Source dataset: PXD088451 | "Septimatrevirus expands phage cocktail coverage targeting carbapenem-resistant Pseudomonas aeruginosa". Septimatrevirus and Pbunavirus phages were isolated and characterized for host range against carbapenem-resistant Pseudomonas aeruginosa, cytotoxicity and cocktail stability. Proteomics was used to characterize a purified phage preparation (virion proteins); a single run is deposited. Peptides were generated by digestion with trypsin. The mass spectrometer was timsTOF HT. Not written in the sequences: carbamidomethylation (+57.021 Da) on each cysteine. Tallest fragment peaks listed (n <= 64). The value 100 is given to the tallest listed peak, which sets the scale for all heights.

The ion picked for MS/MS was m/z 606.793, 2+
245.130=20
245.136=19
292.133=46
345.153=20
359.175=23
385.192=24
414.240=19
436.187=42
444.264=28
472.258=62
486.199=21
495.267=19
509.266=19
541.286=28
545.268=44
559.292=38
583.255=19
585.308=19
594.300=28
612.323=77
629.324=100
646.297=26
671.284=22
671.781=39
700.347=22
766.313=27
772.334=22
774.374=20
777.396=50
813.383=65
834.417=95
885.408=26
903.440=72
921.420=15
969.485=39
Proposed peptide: MINISAFGSIC
Reliability: very strong
Elemental formula: C52H85N13O16S2
Calculated mass: 1211.5679 Da
Explained intensity: 48%
Bond coverage: 8 of 10
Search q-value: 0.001
Protein match: Tail fiber protein (A0A6M4B9N9)
Protein positions: 1-11
Assigned peaks:
834.417: b8
612.323: b6-H2O
903.440: b9-H2O
472.258: b4
777.396: b7
292.133: y2
436.187: y4
559.292: b5
541.286: b5-H2O
444.264: a4
359.175: b3
245.130: b2
583.255: y5